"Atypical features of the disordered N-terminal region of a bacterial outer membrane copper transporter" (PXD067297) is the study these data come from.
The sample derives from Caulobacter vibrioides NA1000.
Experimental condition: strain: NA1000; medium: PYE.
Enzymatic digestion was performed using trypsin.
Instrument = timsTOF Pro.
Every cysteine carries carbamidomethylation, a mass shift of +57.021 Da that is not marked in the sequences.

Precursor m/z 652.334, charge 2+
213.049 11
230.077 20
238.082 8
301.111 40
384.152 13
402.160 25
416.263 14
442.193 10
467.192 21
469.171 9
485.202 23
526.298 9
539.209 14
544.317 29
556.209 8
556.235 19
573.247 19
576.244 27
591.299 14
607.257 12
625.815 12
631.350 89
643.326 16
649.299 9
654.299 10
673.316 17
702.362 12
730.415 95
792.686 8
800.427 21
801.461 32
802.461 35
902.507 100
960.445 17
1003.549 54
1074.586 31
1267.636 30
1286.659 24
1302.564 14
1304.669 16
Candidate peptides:
* NDATTAVSQAGLR - confident
Elemental formula: C52H90N18O21
Share of listed intensity explained: 64%
Species: Caulobacter vibrioides
Order not shown by the fragments: N1-D2, A10-R13
Interpreted peaks: 213.049 b2-NH3 | 230.077 b2 | 301.111 b3 | 384.152 b4-H2O | 402.160 b4 | 416.263 y4 | 485.202 b5-H2O | 544.317 y5 | 556.235 b6-H2O | 631.350 y6 | 643.326 precursor-H2O(2+) | 673.316 b7 | 730.415 y7 | 801.461 y8 | 902.507 y9 | 1003.549 y10 | 1074.586 y11